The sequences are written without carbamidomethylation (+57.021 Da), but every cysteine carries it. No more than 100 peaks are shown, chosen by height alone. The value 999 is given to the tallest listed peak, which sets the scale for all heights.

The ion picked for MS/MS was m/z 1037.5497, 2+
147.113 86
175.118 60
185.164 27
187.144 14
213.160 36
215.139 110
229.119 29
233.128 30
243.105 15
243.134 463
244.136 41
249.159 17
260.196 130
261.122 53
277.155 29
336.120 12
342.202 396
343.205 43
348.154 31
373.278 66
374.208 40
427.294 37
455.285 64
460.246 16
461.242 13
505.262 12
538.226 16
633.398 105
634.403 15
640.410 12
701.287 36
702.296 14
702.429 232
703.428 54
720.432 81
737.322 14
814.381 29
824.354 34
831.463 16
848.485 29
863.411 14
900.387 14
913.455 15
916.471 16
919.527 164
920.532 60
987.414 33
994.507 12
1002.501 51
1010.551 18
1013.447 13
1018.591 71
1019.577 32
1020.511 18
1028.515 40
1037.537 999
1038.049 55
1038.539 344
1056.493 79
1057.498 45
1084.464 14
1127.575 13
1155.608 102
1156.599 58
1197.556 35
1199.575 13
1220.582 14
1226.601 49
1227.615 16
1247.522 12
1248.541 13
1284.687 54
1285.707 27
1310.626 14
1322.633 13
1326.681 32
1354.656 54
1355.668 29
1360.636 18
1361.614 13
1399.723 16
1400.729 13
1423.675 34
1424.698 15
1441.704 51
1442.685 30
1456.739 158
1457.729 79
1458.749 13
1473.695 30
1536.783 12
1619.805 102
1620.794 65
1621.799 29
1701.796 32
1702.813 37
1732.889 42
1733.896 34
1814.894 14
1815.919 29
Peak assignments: y1 147.113; int(VL-CO) 185.164; int(VL) 213.160; a2 215.139; int(EV) 229.119; int(PY-CO) 233.128; b2 243.134; b2 isotope 244.136; int(LY-CO) 249.159; y2 260.196; int(PY) 261.122; int(LY) 277.155; int(YGD) 336.120; b3 342.202; b3 isotope 343.205; int(SPY) 348.154; y3 373.278; int(PYI) 374.208; a4 427.294; b4 455.285; int(SPYI) 461.242; int(EVLY) 505.262; y5 633.398; y5 isotope 634.403; y6 720.432; y7-NH3 831.463; y7 848.485; y16++ 916.471; y8 919.527; y8 isotope 920.532; y9 1018.591; b9 1056.493; b9 isotope 1057.498; b11 1226.601; b11 isotope 1227.615; y11 1284.687; b12 1354.656; b12 isotope 1355.668; y12 1399.723; y12 isotope 1400.729; b13-H2O 1423.675; b13 1441.704; y13 1456.739; y14 1619.805; y14 isotope 1620.794; y14 2nd isotope 1621.799; b15 1701.796; b15 isotope 1702.813; y15 1732.889; y15 isotope 1733.896; b16 1814.894
Peptide call: IEVLYGDEHVAQSPYILK [high]
Modified residues: none; Chemical formula: C96H148N22O29; Precursor mass error: +3.2 ppm; Matched intensity: 54%; Bonds covered: 14 of 17; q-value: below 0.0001; Source protein: Protein O-glucosyltransferase 3 (POGLUT3, Q7Z4H8); Position in protein: 116-133; Species: Homo sapiens; Stretches of unproven order: I1-E2, E8-H9, P14-Y15

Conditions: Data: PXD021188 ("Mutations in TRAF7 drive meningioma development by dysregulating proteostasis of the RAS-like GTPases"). Origin (species): Homo sapiens. Experimental condition: material: primary meningeal cells; extract: tryptic digest, total proteome. Digestion enzyme: trypsin. What were the spectra measured on? Q Exactive HF.